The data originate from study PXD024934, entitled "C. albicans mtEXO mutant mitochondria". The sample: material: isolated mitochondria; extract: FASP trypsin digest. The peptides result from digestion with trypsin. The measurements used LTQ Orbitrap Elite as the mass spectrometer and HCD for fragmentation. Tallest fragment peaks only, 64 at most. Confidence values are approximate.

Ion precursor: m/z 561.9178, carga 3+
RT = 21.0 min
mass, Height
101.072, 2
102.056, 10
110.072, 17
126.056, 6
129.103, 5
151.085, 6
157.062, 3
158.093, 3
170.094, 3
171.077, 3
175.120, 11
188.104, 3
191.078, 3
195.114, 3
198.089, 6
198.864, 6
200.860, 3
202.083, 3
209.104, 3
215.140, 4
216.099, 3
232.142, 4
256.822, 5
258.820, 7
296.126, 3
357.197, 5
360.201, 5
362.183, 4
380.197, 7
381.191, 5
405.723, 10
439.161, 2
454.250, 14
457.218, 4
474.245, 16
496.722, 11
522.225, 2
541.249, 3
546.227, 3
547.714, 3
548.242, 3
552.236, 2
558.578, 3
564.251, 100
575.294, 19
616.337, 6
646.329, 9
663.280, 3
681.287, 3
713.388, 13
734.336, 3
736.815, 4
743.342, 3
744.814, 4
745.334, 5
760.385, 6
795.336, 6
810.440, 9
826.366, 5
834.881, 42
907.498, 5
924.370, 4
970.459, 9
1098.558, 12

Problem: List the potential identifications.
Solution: EIHADDNENATNQGR - very high, 99%

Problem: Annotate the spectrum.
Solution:
imm. Q 101.072
a1 102.056
imm. H 110.072
y1-NH3 158.093
y1 175.120
a2 215.140
y2 232.142
y3 360.201
b3-H2O 362.183
b3 380.197
int. HADD 439.161
y4-NH3 457.218
y4 474.245
b10-H2O++ 546.227
b5-H2O 548.242
y5 575.294
y6 646.329
b6-H2O 663.280
b6 681.287
y7-NH3 743.342
y7 760.385
b7 795.336
b8 924.370

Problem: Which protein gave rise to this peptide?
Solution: Gef2p (GEF2, A0A1D8PS75), residues 196 to 210.

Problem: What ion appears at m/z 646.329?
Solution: m/z 646.329 is y6: the last 6 residues (ATNQGR), charge 1+.

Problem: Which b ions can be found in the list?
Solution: b3, b6, b7 and b8.